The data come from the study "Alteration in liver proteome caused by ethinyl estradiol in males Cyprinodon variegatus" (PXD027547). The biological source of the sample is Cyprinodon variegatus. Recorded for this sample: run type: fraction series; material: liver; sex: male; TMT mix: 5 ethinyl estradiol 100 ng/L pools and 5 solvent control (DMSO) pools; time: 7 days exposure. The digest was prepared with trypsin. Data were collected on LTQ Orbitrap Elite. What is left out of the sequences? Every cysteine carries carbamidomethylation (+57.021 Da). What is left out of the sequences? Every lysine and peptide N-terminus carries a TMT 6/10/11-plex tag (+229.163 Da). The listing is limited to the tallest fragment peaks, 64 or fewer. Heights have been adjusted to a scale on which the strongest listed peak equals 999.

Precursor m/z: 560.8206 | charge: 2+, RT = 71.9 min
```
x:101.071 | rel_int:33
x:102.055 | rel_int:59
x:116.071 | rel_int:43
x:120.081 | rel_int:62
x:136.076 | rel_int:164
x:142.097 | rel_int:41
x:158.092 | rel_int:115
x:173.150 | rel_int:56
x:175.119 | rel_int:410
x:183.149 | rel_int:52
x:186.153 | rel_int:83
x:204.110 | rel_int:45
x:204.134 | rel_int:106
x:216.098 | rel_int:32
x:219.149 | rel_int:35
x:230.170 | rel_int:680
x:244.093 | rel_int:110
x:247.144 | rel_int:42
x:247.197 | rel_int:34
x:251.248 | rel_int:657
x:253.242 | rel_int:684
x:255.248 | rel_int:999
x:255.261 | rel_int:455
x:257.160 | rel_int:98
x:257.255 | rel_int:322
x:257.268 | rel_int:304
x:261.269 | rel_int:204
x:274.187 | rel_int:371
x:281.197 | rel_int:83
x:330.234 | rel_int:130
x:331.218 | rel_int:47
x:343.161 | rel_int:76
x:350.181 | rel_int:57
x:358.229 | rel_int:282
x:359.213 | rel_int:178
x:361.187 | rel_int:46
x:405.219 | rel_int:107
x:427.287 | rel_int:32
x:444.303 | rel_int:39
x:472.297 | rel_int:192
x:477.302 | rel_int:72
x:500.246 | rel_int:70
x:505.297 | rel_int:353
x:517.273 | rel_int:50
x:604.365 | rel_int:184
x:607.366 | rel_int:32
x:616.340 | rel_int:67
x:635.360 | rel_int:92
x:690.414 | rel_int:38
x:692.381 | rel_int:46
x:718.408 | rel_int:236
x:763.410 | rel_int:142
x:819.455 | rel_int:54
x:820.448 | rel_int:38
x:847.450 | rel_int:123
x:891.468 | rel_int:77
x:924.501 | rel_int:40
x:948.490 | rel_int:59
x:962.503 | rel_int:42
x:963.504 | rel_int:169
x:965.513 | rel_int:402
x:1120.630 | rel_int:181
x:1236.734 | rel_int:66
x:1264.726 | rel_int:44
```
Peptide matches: {"QFVNEVR": 0.99}
Molecular formula: C47[13C]4H82N13[15N]O14; Bonds covered: 6 of 6; Observed mass: 1119.627 Da; Order not fixed by the main ion series: none
Matched peaks:
```
x:101.071 | rel_int:33 | assignment:immonium Q
x:102.055 | rel_int:59 | assignment:immonium E
x:116.071 | rel_int:43 | assignment:?
x:120.081 | rel_int:62 | assignment:immonium F
x:136.076 | rel_int:164 | assignment:?
x:142.097 | rel_int:41 | assignment:?
x:158.092 | rel_int:115 | assignment:y1-NH3
x:173.150 | rel_int:56 | assignment:?
x:175.119 | rel_int:410 | assignment:y1
x:183.149 | rel_int:52 | assignment:?
x:186.153 | rel_int:83 | assignment:?
x:204.110 | rel_int:45 | assignment:?
x:204.134 | rel_int:106 | assignment:?
x:216.098 | rel_int:32 | assignment:?
x:219.149 | rel_int:35 | assignment:?
x:230.170 | rel_int:680 | assignment:cleaved tag
x:244.093 | rel_int:110 | assignment:?
x:247.144 | rel_int:42 | assignment:?
x:247.197 | rel_int:34 | assignment:?
x:251.248 | rel_int:657 | assignment:?
x:253.242 | rel_int:684 | assignment:?
x:255.248 | rel_int:999 | assignment:?
x:255.261 | rel_int:455 | assignment:?
x:257.160 | rel_int:98 | assignment:y2-NH3
x:257.255 | rel_int:322 | assignment:?
x:257.268 | rel_int:304 | assignment:?
x:261.269 | rel_int:204 | assignment:?
x:274.187 | rel_int:371 | assignment:y2
x:281.197 | rel_int:83 | assignment:?
x:330.234 | rel_int:130 | assignment:a1
x:331.218 | rel_int:47 | assignment:?
x:343.161 | rel_int:76 | assignment:VNE internal
x:350.181 | rel_int:57 | assignment:?
x:358.229 | rel_int:282 | assignment:b1
x:359.213 | rel_int:178 | assignment:?
x:361.187 | rel_int:46 | assignment:FVN internal
x:405.219 | rel_int:107 | assignment:?
x:427.287 | rel_int:32 | assignment:?
x:444.303 | rel_int:39 | assignment:?
x:472.297 | rel_int:192 | assignment:?
x:477.302 | rel_int:72 | assignment:a2
x:500.246 | rel_int:70 | assignment:y4-NH3
x:505.297 | rel_int:353 | assignment:b2
x:517.273 | rel_int:50 | assignment:y4
x:604.365 | rel_int:184 | assignment:b3
x:607.366 | rel_int:32 | assignment:?
x:616.340 | rel_int:67 | assignment:y5
x:635.360 | rel_int:92 | assignment:?
x:690.414 | rel_int:38 | assignment:a4
x:692.381 | rel_int:46 | assignment:?
x:718.408 | rel_int:236 | assignment:b4
x:763.410 | rel_int:142 | assignment:y6
x:819.455 | rel_int:54 | assignment:a5
x:820.448 | rel_int:38 | assignment:?
x:847.450 | rel_int:123 | assignment:b5
x:891.468 | rel_int:77 | assignment:?
x:924.501 | rel_int:40 | assignment:?
x:948.490 | rel_int:59 | assignment:?
x:962.503 | rel_int:42 | assignment:?
x:963.504 | rel_int:169 | assignment:?
x:965.513 | rel_int:402 | assignment:?
x:1120.630 | rel_int:181 | assignment:precursor
x:1236.734 | rel_int:66 | assignment:?
x:1264.726 | rel_int:44 | assignment:?
```